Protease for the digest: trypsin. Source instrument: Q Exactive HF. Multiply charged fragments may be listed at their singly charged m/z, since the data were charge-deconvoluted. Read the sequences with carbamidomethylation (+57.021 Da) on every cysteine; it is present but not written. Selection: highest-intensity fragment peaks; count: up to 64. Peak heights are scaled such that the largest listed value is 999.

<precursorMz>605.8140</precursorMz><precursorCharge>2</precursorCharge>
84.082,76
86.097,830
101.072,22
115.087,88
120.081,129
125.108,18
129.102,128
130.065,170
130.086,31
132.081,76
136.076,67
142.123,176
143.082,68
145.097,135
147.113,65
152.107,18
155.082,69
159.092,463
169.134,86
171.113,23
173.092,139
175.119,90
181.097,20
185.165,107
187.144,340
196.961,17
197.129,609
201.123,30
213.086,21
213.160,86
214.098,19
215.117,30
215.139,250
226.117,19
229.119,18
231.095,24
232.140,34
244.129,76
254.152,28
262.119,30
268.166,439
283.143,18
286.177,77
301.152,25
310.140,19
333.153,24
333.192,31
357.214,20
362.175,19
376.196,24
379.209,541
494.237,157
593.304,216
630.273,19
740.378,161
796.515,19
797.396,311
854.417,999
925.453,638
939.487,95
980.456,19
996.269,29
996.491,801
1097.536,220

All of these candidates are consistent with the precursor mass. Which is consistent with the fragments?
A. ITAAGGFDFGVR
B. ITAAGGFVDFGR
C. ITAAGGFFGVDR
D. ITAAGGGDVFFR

Answer: B
Tally of matched b and y ions: 11 for A, 14 for B, 11 for C and 10 for D.

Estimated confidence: 99%
Peak labels: 854.417 [y8], 86.097 [imm L/I], 996.491 [y10], 925.453 [y9], 197.129 [b2-H2O], 379.209 [y3], 268.166 [b3-H2O], 187.144 [a2], 797.396 [y7], 215.139 [b2], 1097.536 [y11], 593.304 [y5], 740.378 [y6], 494.237 [y4], 173.092 [TA internal], 145.097 [TA-CO internal], 120.081 [imm F], 175.119 [y1], 115.087 [AA-CO internal], 286.177 [b3], 244.129 [TAA internal], 155.082 [TA-H2O internal], 143.082 [AA internal], 232.140 [y2], 215.117 [y2-NH3], 262.119 [GGF internal], 301.152 [TAAG internal], 333.153 [AGGF internal], 357.214 [b4], 226.117 [TAA-H2O internal]